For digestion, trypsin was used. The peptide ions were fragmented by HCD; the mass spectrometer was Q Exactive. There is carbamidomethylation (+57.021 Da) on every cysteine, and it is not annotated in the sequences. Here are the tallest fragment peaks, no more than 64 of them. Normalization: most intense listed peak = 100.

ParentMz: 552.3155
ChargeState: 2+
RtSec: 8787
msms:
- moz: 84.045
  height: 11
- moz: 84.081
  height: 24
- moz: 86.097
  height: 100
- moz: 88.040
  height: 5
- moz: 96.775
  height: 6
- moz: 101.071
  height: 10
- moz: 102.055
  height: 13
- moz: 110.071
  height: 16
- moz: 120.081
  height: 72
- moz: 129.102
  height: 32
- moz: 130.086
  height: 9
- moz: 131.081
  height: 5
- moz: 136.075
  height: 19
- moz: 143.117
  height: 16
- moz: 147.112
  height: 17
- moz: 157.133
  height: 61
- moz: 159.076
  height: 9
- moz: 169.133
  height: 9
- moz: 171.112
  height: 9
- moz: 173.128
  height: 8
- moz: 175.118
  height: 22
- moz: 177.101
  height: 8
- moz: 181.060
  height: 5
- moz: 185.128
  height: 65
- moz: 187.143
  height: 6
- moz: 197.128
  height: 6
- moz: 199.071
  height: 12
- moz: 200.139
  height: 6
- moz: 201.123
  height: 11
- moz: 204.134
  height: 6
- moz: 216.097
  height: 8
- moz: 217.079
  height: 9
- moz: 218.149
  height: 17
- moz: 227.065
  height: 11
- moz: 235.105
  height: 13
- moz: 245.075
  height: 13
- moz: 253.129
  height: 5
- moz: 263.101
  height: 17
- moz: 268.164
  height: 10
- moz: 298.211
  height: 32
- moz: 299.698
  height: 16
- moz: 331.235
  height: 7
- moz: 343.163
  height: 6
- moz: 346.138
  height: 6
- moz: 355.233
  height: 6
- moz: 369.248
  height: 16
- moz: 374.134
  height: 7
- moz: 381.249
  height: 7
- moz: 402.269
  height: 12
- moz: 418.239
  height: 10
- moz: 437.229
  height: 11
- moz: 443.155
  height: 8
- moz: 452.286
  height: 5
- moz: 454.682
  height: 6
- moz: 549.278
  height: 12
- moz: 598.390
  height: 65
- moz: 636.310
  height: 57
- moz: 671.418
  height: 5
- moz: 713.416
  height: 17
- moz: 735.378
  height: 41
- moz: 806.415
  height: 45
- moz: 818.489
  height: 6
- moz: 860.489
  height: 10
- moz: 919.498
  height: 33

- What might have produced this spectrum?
  AILAVSMATAR
How sure: 99%

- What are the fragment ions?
  175.118: y1, 418.239: y4, 549.278: y5, 636.310: y6, 735.378: y7, 806.415: y8, 919.498: y9, 185.128: b2, 298.211: b3, 369.248: b4, 157.133: a2, 143.117: internal AV-CO, 171.112: internal AV, 86.097: L/I immonium

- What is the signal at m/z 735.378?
  Ion y7 is the peak at m/z 735.378: the last 7 residues (VSMATAR), charge 1+.

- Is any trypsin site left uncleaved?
  Count: 0.

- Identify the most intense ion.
  Identity of m/z 86.097: L/I immonium - the immonium ion of leucine or isoleucine.

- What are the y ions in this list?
  y1, y4, y5, y6, y7, y8 and y9.